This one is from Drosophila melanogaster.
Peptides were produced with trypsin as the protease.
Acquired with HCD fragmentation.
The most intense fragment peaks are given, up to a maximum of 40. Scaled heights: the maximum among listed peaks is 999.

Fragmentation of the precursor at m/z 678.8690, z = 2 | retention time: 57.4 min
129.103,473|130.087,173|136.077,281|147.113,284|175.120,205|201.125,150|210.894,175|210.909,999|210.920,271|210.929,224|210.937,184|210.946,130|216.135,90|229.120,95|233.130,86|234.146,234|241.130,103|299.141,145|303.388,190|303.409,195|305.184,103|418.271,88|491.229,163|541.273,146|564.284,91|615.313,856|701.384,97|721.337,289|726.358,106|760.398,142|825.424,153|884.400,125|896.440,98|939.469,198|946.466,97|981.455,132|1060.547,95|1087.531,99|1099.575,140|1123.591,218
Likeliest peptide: TRPADNAVNLASK (99%)
Mods: none; Monoisotopic mass: 1355.7157 Da; Precursor error: +5.7 ppm; Matched intensity: 31%; Precursor neutral mass: 1355.723 Da; Order taken from the database: T1-R2, P3-D5, N6-A7
Fragment assignments:
129.10 → y1-18
130.09 → y1-17
147.11 → y1
216.14 → y2-18
234.15 → y2
241.13 → b2-17
305.18 → y3
418.27 → y4
541.27 → b5
726.36 → b7
825.42 → b8
939.47 → b9
1099.58 → y11
1123.59 → b11